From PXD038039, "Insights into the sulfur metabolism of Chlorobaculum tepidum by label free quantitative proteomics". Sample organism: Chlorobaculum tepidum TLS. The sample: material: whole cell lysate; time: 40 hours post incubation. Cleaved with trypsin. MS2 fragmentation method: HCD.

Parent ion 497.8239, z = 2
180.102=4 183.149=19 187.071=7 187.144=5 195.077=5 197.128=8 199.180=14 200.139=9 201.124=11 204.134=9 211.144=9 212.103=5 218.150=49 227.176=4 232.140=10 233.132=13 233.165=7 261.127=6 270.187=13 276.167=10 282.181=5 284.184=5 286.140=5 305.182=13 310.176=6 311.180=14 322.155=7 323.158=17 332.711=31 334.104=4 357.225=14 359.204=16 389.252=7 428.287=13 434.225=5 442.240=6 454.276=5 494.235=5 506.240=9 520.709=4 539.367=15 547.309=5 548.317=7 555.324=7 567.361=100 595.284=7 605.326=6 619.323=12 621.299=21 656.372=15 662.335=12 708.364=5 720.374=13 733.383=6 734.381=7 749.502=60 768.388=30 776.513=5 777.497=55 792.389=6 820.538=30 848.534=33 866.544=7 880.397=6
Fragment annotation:
ion	m/z
y2-H2O+	200.14
b2+	201.12
y2+	218.15
internal PIA	282.18
b5++	284.18
b6++	332.71
b3+	357.23
b7++	389.25
y4+	428.29
b4+	454.28
a5+	539.37
b5+	567.36
a7+	749.50
b7+	777.50
a8+	820.54
b8+	848.53
Sequences that fit:
1. SLRPIPIAK - 99%
Chemical formula: C46H83N13O11
Monoisotopic mass: 993.6335 Da
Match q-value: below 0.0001
Protein: Lysine--tRNA ligase (lysS, Q8KCM7)
Residues: 147-155
Neutral mass: 993.633 Da